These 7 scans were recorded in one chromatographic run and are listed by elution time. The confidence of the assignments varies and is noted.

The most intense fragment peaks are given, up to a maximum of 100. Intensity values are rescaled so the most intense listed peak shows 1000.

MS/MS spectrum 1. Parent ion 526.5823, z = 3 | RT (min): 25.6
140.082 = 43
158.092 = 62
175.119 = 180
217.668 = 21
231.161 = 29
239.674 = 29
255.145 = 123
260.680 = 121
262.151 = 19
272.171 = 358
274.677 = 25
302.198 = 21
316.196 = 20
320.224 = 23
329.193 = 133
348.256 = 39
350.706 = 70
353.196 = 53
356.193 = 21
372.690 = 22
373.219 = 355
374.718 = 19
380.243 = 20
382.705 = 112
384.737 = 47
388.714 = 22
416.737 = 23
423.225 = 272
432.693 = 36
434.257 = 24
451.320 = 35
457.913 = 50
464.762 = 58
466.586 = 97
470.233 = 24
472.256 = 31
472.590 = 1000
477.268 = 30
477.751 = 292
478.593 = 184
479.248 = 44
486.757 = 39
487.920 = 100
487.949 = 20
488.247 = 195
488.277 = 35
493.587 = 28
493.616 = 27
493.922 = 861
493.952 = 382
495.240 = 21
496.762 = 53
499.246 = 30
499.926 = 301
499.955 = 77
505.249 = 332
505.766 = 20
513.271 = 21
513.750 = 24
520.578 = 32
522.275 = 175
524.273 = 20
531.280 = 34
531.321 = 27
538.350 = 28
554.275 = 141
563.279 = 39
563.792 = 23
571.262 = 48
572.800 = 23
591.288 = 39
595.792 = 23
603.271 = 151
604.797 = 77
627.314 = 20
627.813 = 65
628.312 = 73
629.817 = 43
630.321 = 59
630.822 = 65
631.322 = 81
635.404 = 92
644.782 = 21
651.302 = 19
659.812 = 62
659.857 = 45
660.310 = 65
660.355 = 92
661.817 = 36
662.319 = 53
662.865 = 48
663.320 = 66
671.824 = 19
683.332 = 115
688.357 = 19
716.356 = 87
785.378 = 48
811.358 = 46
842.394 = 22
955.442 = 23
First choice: (+304.21)-RSM(+15.99)S(+79.97)IDDTPR
How sure: fairly confident
Fragment assignments:
m/z 493.922: precursor-H3PO4³⁺
m/z 272.171: y2
m/z 373.219: y3
m/z 505.249: precursor-CH4SO³⁺
m/z 488.247: y4
m/z 175.119: y1
m/z 603.271: y5
m/z 554.275: b7-H3PO4²⁺
m/z 255.145: y2-NH3
m/z 382.705: b4-H3PO4²⁺
m/z 716.356: y6
m/z 604.797: b8-H3PO4²⁺
m/z 158.092: y1-NH3
m/z 496.762: b6-H3PO4²⁺
m/z 785.378: y7-H3PO4
m/z 520.578: precursor-H2O³⁺
m/z 231.161: b1²⁺
m/z 531.321: b2-NH3
m/z 274.677: b2²⁺
m/z 470.233: y4-H2O
m/z 356.193: y3-NH3
m/z 644.782: b8-H2O²⁺

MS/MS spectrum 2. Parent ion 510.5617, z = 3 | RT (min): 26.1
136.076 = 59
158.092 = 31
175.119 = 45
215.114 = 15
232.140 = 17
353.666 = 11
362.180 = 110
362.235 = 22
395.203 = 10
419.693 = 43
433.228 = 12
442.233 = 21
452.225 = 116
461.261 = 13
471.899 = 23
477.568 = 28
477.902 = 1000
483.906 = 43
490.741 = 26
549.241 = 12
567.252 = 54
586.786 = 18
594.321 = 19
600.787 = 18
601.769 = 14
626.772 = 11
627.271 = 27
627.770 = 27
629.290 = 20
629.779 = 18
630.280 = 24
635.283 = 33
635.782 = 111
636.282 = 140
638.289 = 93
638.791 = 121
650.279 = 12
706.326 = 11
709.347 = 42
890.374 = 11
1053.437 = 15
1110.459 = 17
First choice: (+304.21)-GYS(+79.97)DRDGYGR
How sure: confident
Fragment assignments:
m/z 477.902: precursor-H3PO4³⁺
m/z 452.225: y4
m/z 362.180: y6²⁺
m/z 136.076: imm. Y
m/z 567.252: y5
m/z 175.119: y1
m/z 419.693: y7²⁺
m/z 709.347: b4-H3PO4
m/z 158.092: y1-NH3
m/z 490.741: b6-H3PO4²⁺
m/z 362.235: b1
m/z 629.290: b9-H3PO4²⁺
m/z 594.321: b3-H3PO4
m/z 600.787: b8-H3PO4²⁺
m/z 232.140: y2
m/z 215.114: y2-NH3
m/z 549.241: y5-H2O
m/z 433.228: b5-H3PO4²⁺
m/z 353.666: y6-NH3²⁺
m/z 706.326: y6-NH3
m/z 395.203: y3

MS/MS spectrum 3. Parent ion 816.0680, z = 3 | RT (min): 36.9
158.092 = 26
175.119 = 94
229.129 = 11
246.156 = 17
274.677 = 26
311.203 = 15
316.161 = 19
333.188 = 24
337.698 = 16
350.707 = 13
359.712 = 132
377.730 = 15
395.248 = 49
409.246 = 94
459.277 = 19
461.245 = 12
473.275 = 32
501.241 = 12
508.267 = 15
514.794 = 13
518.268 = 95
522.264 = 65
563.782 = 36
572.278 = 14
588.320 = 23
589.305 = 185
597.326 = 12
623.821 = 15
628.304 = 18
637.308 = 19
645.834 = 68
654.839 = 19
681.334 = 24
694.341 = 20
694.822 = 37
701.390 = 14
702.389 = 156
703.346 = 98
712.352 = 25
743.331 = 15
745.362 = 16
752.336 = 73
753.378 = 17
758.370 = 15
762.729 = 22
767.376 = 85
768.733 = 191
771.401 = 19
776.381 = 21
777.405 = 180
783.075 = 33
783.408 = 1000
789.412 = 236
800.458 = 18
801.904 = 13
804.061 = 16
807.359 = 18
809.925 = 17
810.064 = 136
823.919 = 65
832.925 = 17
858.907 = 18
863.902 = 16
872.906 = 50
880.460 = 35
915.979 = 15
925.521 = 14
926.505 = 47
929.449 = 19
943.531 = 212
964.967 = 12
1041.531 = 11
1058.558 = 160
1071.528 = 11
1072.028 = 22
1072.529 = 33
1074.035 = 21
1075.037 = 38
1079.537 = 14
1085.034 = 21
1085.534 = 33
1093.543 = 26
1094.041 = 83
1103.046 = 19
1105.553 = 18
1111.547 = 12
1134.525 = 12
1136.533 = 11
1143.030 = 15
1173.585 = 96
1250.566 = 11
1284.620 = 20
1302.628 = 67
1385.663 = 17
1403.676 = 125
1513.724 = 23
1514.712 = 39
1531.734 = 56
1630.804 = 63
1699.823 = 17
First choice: (+304.21)-SRTS(+79.97)VQTEDDQLIAGQSAR
How sure: tentative
Also possible: (+304.21)-S(+79.97)RTSVQTEDDQLIAGQSAR (doubtful); (+304.21)-SRT(+79.97)SVQTEDDQLIAGQSAR (doubtful)
Fragment assignments (top candidate):
m/z 783.408: precursor-H3PO4³⁺
m/z 943.531: y9
m/z 589.305: y6
m/z 1058.558: y10
m/z 702.389: y7
m/z 810.064: precursor-H2O³⁺
m/z 359.712: b4-H3PO4²⁺
m/z 1403.676: y13
m/z 703.346: b10-H3PO4²⁺
m/z 1173.585: y11
m/z 518.268: y5
m/z 409.246: b5-H3PO4²⁺
m/z 175.119: y1
m/z 767.376: b11-H3PO4²⁺
m/z 752.336: b10²⁺
m/z 645.834: b9-H3PO4²⁺
m/z 1302.628: y12
m/z 522.264: b6²⁺
m/z 823.919: b12-H3PO4²⁺
m/z 1630.804: y15
m/z 1531.734: y14
m/z 872.906: b12²⁺
m/z 926.505: y9-NH3
m/z 1514.712: y14-NH3
m/z 694.822: b9²⁺
m/z 563.782: b7-H2O²⁺
m/z 880.460: b13-H3PO4²⁺
m/z 473.275: b6-H3PO4²⁺
m/z 158.092: y1-NH3
m/z 274.677: b2²⁺
m/z 333.188: y3
m/z 588.320: b8-H3PO4²⁺
m/z 1513.724: y14-H2O
m/z 1284.620: y12-H2O
m/z 637.308: b8²⁺
m/z 316.161: y3-NH3
m/z 929.449: b13²⁺
m/z 628.304: b8-H2O²⁺
m/z 807.359: b11-H2O²⁺
m/z 1385.663: y13-H2O
m/z 1699.823: y16-H3PO4
m/z 246.156: y2
m/z 863.902: b12-H2O²⁺
m/z 743.331: b10-H2O²⁺
m/z 915.979: b14-H3PO4²⁺
m/z 925.521: y9-H2O
m/z 572.278: y6-NH3
m/z 501.241: y5-NH3
m/z 461.245: y4
m/z 964.967: b14²⁺
m/z 229.129: y2-NH3
m/z 1136.533: b18²⁺
m/z 1041.531: y10-NH3

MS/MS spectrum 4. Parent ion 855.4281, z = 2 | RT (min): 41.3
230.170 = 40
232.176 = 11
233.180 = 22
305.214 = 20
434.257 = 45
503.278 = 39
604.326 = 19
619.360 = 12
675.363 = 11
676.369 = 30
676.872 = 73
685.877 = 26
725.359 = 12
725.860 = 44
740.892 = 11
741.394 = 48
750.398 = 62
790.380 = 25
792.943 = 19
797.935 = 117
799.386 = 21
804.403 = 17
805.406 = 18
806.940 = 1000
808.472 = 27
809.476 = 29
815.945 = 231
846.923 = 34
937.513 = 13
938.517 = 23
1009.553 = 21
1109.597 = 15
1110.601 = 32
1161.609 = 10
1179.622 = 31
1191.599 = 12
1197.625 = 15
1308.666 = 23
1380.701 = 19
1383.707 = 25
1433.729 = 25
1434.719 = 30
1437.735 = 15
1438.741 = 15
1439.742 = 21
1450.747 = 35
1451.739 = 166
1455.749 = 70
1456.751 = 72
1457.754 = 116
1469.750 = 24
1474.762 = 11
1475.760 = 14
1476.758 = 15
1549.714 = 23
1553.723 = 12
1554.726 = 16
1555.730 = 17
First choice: (+304.21)-ES(+79.97)TAEK(+304.21)DEL
How sure: fairly confident
Fragment assignments:
m/z 434.257: b1
m/z 503.278: b2-H3PO4
m/z 676.369: b7-H3PO4²⁺
m/z 808.472: y4
m/z 305.214: tag ion
m/z 604.326: b3-H3PO4
m/z 805.406: b5-H3PO4 iso1
m/z 804.403: b5-H3PO4
m/z 1109.597: y7
m/z 937.513: y5
m/z 725.359: b7²⁺
m/z 675.363: b4-H3PO4
m/z 740.892: b8-H3PO4²⁺

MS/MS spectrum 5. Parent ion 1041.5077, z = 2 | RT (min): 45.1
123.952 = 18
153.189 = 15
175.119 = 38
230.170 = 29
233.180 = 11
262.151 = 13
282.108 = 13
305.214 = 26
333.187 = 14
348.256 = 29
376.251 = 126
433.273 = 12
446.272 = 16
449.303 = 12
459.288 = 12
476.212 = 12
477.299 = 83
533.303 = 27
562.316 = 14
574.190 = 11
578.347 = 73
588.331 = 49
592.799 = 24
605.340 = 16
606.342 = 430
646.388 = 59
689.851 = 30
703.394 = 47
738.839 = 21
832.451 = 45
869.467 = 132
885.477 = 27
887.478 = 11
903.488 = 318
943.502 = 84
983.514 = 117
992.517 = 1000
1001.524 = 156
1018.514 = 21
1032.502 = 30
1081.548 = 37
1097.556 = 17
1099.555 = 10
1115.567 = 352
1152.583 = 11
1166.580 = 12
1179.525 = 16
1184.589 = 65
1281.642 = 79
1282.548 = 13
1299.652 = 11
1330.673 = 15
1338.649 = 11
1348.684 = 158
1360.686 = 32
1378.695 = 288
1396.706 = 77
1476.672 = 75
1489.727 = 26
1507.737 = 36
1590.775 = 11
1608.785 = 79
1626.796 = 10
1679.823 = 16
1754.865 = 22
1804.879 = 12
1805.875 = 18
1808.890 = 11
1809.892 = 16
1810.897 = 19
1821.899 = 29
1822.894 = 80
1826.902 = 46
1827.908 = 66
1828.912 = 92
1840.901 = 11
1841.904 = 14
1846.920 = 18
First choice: (+304.21)-ATEPPS(+79.97)PDAGELSLASR
How sure: confident
Fragment assignments:
m/z 992.517: precursor-H3PO4²⁺
m/z 606.342: b3
m/z 1115.567: y11
m/z 903.488: y9
m/z 1378.695: y14-H3PO4
m/z 869.467: b6-H3PO4
m/z 376.251: b1
m/z 477.299: b2
m/z 1281.642: y13-H3PO4
m/z 1608.785: y16-H3PO4
m/z 1476.672: y14
m/z 578.347: a3
m/z 1184.589: y12-H3PO4
m/z 646.388: y6
m/z 588.331: b3-H2O
m/z 703.394: b4
m/z 832.451: y8
m/z 175.119: y1
m/z 1081.548: b8-H3PO4
m/z 1507.737: y15-H3PO4
m/z 1032.502: precursor-H2O²⁺
m/z 689.851: y14-H3PO4²⁺
m/z 348.256: a1
m/z 533.303: y5
m/z 885.477: y9-H2O
m/z 305.214: tag ion
m/z 592.799: y12-H3PO4²⁺
m/z 738.839: y14²⁺
m/z 1018.514: y10
m/z 1097.556: y11-H2O
m/z 1179.525: b8
m/z 446.272: y4
m/z 333.187: y3
m/z 262.151: y2
m/z 449.303: a2
m/z 459.288: b2-H2O
m/z 1338.649: b11-H3PO4
m/z 574.190: internal-PPS(+79.97)PD
m/z 1152.583: b9-H3PO4

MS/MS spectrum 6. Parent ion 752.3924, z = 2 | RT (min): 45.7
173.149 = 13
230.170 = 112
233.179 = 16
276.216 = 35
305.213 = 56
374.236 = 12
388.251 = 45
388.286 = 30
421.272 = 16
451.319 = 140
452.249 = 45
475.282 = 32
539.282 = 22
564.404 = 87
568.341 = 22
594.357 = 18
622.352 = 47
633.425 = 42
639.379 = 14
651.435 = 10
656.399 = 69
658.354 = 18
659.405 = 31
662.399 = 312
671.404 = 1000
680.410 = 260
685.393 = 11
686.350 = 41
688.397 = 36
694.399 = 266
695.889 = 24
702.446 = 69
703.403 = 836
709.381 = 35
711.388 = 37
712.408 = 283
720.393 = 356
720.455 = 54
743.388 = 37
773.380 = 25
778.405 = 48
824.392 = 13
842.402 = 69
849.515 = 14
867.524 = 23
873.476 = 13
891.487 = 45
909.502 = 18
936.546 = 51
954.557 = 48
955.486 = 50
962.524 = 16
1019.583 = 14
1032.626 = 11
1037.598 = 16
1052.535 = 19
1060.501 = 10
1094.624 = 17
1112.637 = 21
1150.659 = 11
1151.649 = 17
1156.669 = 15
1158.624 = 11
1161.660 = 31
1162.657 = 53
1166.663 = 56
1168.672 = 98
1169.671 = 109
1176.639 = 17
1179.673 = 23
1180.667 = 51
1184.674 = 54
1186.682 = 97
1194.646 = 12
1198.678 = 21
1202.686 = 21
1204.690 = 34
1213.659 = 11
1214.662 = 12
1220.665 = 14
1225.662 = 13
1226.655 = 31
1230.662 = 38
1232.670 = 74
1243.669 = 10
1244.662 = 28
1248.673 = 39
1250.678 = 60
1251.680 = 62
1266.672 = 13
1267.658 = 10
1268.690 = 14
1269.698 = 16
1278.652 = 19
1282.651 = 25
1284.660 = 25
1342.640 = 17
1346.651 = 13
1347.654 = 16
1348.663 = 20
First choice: (+304.21)-M(+15.99)SFSS(+79.97)LK(+304.21)
How sure: fairly confident
Also possible: (+304.21)-M(+15.99)SFS(+79.97)SLK(+304.21) (doubtful)
Fragment assignments (top candidate):
m/z 703.403: precursor-H3PO4²⁺
m/z 720.393: precursor-CH4SO²⁺
m/z 451.319: y1
m/z 564.404: y2
m/z 842.402: b5-H3PO4
m/z 305.213: tag ion
m/z 720.455: y4-H3PO4
m/z 955.486: b6-H3PO4
m/z 954.557: y6-H3PO4
m/z 622.352: b3-CH4SO
m/z 452.249: b1
m/z 633.425: y3-H3PO4
m/z 686.350: b3
m/z 743.388: precursor-H2O²⁺
m/z 709.381: b4-CH4SO
m/z 475.282: b2-CH4SO
m/z 773.380: b4
m/z 867.524: y5-H3PO4
m/z 539.282: b2
m/z 1052.535: y6
m/z 658.354: a3

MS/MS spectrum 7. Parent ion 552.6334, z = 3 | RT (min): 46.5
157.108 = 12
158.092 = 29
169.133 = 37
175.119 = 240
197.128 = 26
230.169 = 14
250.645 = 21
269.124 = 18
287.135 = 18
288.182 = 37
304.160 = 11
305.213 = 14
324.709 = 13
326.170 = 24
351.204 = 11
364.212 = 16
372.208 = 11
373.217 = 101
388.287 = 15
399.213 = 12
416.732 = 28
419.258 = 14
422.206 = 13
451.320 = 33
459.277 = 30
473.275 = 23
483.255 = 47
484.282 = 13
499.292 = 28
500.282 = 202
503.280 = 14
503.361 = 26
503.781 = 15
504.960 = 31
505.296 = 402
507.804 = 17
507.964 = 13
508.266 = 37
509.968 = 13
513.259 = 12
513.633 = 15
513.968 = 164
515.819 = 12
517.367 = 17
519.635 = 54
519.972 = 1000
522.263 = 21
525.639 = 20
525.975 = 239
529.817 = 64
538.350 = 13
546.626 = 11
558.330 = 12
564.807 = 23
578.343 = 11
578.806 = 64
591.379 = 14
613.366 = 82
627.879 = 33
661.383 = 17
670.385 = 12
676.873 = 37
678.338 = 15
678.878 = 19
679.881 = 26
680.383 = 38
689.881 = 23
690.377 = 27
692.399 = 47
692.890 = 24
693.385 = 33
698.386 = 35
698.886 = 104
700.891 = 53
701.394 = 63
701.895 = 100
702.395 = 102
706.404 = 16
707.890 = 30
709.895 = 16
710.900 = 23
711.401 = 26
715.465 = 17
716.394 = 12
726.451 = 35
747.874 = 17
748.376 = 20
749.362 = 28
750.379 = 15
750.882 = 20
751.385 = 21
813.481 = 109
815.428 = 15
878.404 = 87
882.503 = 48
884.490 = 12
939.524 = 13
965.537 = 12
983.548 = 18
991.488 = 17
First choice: (+304.21)-NRTS(+79.97)SIIPVER
How sure: leaning
Also possible: (+304.21)-NRT(+79.97)SSIIPVER (doubtful)
Fragment assignments (top candidate):
m/z 519.972: precursor-H3PO4³⁺
m/z 175.119: y1
m/z 500.282: y4
m/z 813.481: y7
m/z 373.217: b4-H3PO4²⁺
m/z 613.366: y5
m/z 529.817: b7-H3PO4²⁺
m/z 578.806: b7²⁺
m/z 882.503: y8-H3PO4
m/z 692.399: b10-H3PO4²⁺
m/z 483.255: y4-NH3
m/z 288.182: b2²⁺
m/z 169.133: internal-PV-CO
m/z 726.451: y6
m/z 627.879: b9-H3PO4²⁺
m/z 158.092: y1-NH3
m/z 416.732: b5-H3PO4²⁺
m/z 197.128: internal-PV
m/z 326.170: internal-PVE
m/z 473.275: b6-H3PO4²⁺
m/z 522.263: b6²⁺
m/z 250.645: y4²⁺
m/z 287.135: y2-NH3
m/z 983.548: y9-H3PO4
m/z 419.258: b1
m/z 305.213: tag ion
m/z 422.206: b4²⁺
m/z 558.330: b2-NH3
m/z 513.259: b6-H2O²⁺
m/z 157.108: y1-H2O
m/z 304.160: y2
m/z 546.626: precursor-H2O³⁺
m/z 578.343: b8-H3PO4²⁺

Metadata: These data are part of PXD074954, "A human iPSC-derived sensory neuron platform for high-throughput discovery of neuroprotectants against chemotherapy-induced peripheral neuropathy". The analysed material came from Homo sapiens. Recorded for this sample: run type: fraction series; extract: Fe-NTA phosphopeptide enrichment; fraction: 7. Digestion of the proteins employed trypsin. Fragmentation: HCD; instrument: Orbitrap Ascend.